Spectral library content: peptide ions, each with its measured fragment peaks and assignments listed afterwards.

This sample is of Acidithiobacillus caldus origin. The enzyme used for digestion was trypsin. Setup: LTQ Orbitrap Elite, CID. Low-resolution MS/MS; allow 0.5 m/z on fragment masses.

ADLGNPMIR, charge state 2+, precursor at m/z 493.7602
175.08	6	y1
187.17	3	b2
199.10	7	?
227.18	7	?
242.14	4	?
244.23	3	?
250.25	2	?
285.14	4	?
286.23	2	?
288.36	5	y2
300.14	9	b3
329.40	4	?
339.16	7	b4-H2O
356.27	3	?
357.20	7	b4
400.84	87	y7 2+
408.30	3	?
410.41	3	?
426.24	5	?
430.47	5	?
433.25	8	?
436.20	11	?
437.47	5	?
441.60	4	?
453.17	9	b5-H2O
454.25	14	b5-NH3
456.90	3	?
458.32	5	?
461.14	3	?
466.28	3	?
471.23	42	b5
472.36	7	b5 iso1
475.08	4	?
476.49	6	?
481.60	6	?
485.08	59	parent-H2O 2+
485.97	4	?
487.24	2	?
516.34	100	y4
517.34	21	y4 iso1
539.80	5	?
558.31	9	?
563.29	18	?
572.14	2	?
577.77	6	?
615.02	4	?
618.82	17	?
627.81	94	?
628.45	2	?
630.35	18	y5
631.51	6	y5 iso1
640.47	4	?
682.33	3	b7-NH3
684.41	18	?
687.41	61	y6
688.37	17	y6 iso1
727.41	11	?
745.37	17	?
746.56	5	?
795.43	2	b8-NH3
800.50	16	y7
801.44	5	y7 iso1
812.39	9	b8
813.52	3	b8 iso1
Estimated probability: 0.99

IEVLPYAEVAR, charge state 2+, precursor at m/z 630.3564
215.03	4	a2
243.10	16	b2
288.21	5	?
342.19	27	b3
343.21	3	?
357.23	3	?
403.16	10	y7 2+
410.39	2	?
414.28	2	?
427.32	10	a4
428.32	2	?
435.20	2	?
455.31	27	b4
456.24	3	?
459.67	4	?
474.27	2	y4
492.45	2	?
513.31	2	?
545.34	3	y5
556.68	5	?
559.34	12	?
571.33	5	?
572.57	7	?
573.61	5	?
584.04	2	?
585.24	2	?
597.58	3	?
600.53	5	?
603.77	3	?
605.57	2	?
608.39	3	?
609.35	3	?
611.41	2	?
612.25	7	?
613.32	3	?
615.24	5	?
618.46	2	?
620.27	4	?
621.33	23	parent-H2O 2+
669.32	3	?
683.51	4	?
700.41	2	?
708.36	2	y6
713.08	4	?
745.09	3	?
746.28	3	?
770.44	4	?
778.39	3	?
794.38	6	?
804.81	3	?
805.44	100	y7
806.40	22	y7 iso1
816.23	2	?
820.35	4	?
821.40	2	?
838.29	3	?
858.12	3	?
918.50	17	y8
919.51	5	y8 iso1
954.45	3	?
972.30	4	?
973.33	3	?
1017.56	19	y9
1018.51	5	y9 iso1
Estimated probability: 0.99

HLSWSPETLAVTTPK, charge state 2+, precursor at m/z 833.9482
251.11	4	b2
290.28	2	?
306.11	10	?
384.15	3	?
444.29	3	?
500.33	4	?
506.26	3	b4-H2O
568.35	8	?
569.34	5	?
582.11	2	?
593.47	3	?
599.16	5	?
611.31	3	b5
665.46	3	y12 2+
690.56	4	?
711.34	3	?
729.41	3	y7
730.51	3	?
738.94	3	?
748.29	2	?
764.32	3	?
765.33	3	?
766.40	2	?
769.19	3	?
784.51	2	?
789.31	3	?
790.44	5	?
791.39	6	?
792.40	2	?
798.44	3	?
800.80	7	?
801.60	5	?
802.84	6	?
804.61	100	?
807.24	3	?
811.66	8	?
813.40	3	y8-NH3
814.22	11	?
815.48	17	?
816.32	21	?
817.41	12	?
819.13	4	?
824.11	10	?
824.91	28	parent-H2O 2+
935.37	2	?
936.36	5	?
937.38	6	?
938.39	5	b8
1056.60	15	y10
1097.56	7	?
1098.56	7	?
1106.40	3	?
1107.44	3	?
1108.50	3	?
1143.61	9	y11
1159.59	3	?
1322.73	3	b12
1329.70	7	y12
1398.91	3	?
1416.76	27	y13
1420.78	2	?
1421.83	10	?
1422.69	6	?
1423.68	4	b13
Estimated probability: 0.99

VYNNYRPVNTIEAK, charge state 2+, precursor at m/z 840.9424
329.13	8	y3-H2O
347.15	6	y3
381.28	7	?
432.19	8	?
460.44	6	y4
486.22	7	?
531.24	8	?
580.24	13	?
595.24	14	?
599.34	10	?
602.17	8	?
602.85	15	?
611.51	12	b10 2+
649.40	10	?
650.42	9	?
654.12	13	?
658.72	7	?
666.36	9	?
670.31	9	?
675.42	8	y6
692.49	6	?
694.27	11	?
701.60	6	?
705.24	17	?
709.82	16	y12 2+
710.43	7	?
724.08	9	?
732.50	9	b12 2+
746.31	20	?
747.31	9	?
759.35	6	?
761.60	6	?
776.26	8	?
777.35	6	?
791.38	7	y13 2+
791.99	7	?
796.25	8	?
797.44	8	?
808.60	8	?
809.62	10	?
810.41	39	b6
811.35	13	b6 iso1
818.78	21	?
819.95	10	?
822.31	16	?
823.41	34	?
824.49	12	?
830.85	16	?
831.94	100	parent-H2O 2+
833.08	9	?
871.49	14	y8
872.45	6	y8 iso1
933.42	18	?
934.43	11	?
955.29	9	?
1006.47	10	b8
1120.52	8	b9
1221.63	12	b10
1334.68	22	b11
1335.67	16	b11 iso1
1463.73	43	b12
1464.73	28	b12 iso1
1534.80	16	b13
1535.77	11	b13 iso1
Estimated probability: 0.99